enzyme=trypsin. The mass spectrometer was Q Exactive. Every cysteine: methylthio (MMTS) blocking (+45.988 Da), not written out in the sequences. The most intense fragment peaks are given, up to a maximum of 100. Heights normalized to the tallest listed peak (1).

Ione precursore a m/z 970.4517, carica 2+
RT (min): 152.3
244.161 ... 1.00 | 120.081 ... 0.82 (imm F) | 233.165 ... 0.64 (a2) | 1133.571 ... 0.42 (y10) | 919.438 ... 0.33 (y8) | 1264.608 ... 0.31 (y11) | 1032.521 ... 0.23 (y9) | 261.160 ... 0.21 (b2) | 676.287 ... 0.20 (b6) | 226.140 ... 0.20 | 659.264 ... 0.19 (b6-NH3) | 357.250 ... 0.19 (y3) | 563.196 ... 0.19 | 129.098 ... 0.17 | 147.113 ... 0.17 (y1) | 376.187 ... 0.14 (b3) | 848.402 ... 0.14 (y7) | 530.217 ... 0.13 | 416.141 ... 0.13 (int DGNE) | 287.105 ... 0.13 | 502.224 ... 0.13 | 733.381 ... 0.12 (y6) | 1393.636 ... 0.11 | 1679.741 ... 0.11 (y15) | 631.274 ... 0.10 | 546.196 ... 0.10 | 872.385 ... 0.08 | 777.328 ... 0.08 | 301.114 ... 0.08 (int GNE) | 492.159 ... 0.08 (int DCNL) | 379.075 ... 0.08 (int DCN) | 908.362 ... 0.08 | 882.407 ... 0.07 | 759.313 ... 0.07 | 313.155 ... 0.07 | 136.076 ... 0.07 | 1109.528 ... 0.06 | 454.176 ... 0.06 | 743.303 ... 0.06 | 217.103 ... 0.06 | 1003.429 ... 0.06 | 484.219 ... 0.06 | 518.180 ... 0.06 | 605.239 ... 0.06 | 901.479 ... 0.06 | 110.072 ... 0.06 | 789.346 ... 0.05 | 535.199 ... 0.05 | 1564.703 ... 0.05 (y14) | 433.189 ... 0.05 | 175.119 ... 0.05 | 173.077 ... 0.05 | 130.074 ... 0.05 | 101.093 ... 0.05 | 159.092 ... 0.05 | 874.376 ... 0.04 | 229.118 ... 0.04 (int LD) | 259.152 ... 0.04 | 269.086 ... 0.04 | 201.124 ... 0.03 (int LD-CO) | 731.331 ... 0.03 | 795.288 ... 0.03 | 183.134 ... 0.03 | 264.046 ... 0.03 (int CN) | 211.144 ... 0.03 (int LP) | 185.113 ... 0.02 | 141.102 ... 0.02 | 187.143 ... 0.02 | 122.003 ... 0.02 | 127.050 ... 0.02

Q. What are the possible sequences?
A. FLDGNEMTLADCNLLPK
Confidence: 99%

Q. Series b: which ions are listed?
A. b2, b3 and b6.

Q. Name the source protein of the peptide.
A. Chloride intracellular channel 4 (CLIC4, A0A8V0Z0D3), residues 239 to 255.

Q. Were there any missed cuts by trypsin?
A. No.